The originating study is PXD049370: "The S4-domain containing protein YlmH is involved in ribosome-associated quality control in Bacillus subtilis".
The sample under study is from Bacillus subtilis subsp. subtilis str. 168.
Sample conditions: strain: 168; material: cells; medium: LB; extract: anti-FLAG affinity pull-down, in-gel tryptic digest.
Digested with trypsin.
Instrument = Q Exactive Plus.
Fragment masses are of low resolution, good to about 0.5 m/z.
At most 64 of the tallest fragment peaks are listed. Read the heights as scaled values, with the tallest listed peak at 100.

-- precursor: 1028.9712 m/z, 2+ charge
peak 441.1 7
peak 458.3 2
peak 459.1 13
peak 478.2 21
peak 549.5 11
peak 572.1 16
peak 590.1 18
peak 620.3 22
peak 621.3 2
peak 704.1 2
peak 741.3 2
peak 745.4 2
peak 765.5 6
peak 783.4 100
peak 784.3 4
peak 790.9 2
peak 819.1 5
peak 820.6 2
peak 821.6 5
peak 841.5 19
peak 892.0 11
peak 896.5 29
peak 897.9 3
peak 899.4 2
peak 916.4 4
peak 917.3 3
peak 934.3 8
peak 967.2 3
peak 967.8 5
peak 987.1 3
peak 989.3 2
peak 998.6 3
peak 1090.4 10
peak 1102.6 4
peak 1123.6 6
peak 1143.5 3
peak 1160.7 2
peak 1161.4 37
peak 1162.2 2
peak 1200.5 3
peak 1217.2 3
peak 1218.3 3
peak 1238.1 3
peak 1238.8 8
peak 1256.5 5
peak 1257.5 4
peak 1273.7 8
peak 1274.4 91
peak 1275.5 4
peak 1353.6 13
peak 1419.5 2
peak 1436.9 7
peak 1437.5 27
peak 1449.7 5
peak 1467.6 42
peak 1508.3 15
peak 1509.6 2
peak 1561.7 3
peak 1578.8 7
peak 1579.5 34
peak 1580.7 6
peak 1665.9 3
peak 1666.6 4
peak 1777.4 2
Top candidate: (pyro)-QYTTLNDDVGAIYAASEDK [high, 99%]
Modified residues: cyclisation to pyroglutamate on the N-terminus
Share of listed intensity explained: 82%
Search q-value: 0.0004
From protein: Methyl-accepting chemotaxis protein TlpB (tlpB, P39217)
Location: 100-118
Neutral mass: 2055.928 Da
Residues the ladder does not order: Q1-Y2, V9-G10, E17-K19
Peak assignments:
459.1,b4-H2O
478.2,y4
549.5,y5
572.1,b5-H2O
590.1,b5
620.3,y6
621.3,y6 13C
704.1,b6
783.4,y7
784.3,y7 13C
790.9,y15(2+)
819.1,b7
841.5,y16(2+)
892.0,y17(2+)
896.5,y8
916.4,b8-H2O
934.3,b8
1090.4,b10
1123.6,y11
1143.5,b11-H2O
1161.4,b11
1162.2,b11 13C
1256.5,b12-H2O
1274.4,b12
1275.5,b12 13C
1353.6,y13
1419.5,b13-H2O
1437.5,b13
1449.7,y14-H2O
1467.6,y14
1561.7,b15-H2O
1579.5,b15
1666.6,b16